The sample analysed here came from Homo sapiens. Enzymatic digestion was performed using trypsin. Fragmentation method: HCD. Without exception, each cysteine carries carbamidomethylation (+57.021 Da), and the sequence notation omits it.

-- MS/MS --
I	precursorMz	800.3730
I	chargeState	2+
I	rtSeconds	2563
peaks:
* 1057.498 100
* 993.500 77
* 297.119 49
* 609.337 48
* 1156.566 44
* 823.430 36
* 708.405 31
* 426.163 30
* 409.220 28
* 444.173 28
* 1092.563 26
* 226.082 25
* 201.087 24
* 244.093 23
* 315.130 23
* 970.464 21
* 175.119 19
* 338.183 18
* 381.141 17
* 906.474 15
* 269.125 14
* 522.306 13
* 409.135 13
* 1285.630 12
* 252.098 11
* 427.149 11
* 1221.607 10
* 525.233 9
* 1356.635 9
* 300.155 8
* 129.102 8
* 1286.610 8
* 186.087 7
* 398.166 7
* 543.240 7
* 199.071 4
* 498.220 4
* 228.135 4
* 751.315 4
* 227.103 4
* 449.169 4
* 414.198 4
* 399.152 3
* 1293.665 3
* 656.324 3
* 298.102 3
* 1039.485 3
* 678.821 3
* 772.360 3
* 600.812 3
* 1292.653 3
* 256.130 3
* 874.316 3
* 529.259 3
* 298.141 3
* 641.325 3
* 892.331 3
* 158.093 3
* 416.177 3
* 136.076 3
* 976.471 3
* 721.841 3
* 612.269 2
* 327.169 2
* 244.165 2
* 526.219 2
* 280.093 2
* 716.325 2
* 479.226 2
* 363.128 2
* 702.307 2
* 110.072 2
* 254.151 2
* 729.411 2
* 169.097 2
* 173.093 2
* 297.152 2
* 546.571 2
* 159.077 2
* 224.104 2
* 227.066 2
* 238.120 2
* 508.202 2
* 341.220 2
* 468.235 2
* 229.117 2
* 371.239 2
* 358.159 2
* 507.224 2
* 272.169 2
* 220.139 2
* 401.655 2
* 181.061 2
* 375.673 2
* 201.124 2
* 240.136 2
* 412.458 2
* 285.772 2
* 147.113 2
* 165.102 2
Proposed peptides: {"ENAEVSM[Oxidation]DVSLAYR": "99%"}
Modifications: oxidation on M7; Calculated monoisotopic mass: 1598.7246 Da; Share of listed intensity explained: 80%; Bond coverage: 12 of 13; From protein: Protein wntless homolog (WLS, Q5T9L3); Organism: Homo sapiens; Measured neutral mass: 1598.731 Da; Order not fixed by the main ion series: E1-N2
Interpreted peaks:
175.119  y1 +R
338.183  y2 +Y
409.220  y3 +A
522.306  y4 +L
609.337  y5 +S
708.405  y6 +V
823.430  y7 +D
970.464  y8 +M[Oxidation]
1057.498  y9 +S
529.259  y9^2+
1156.566  y10 +V
1356.635  y12 +AE
678.821  y12^2+
244.093  b2 +EN
315.130  b3 +A
444.173  b4 +E
543.240  b5 +V
892.331  b8 +SM[Oxidation]D
158.093  y1-NH3
906.474  y8-CH4SO
993.500  y9-CH4SO
1039.485  y9-H2O
1092.563  y10-CH4SO
1221.607  y11-CH4SO
1292.653  y12-CH4SO
226.082  b2-H2O
227.066  b2-NH3
297.119  b3-H2O
298.102  b3-NH3
426.163  b4-H2O
427.149  b4-NH3
525.233  b5-H2O
526.219  b5-NH3
612.269  b6-H2O
874.316  b8-H2O
416.177  a4
173.093  internal AE-CO
186.087  internal NA
201.087  internal AE
201.124  internal SL
229.117  internal EV
300.155  internal AEV
414.198  internal NAEV
449.169  internal VSM[Oxidation]D
136.076  Y immonium
1293.665  y12-CH4SO M+1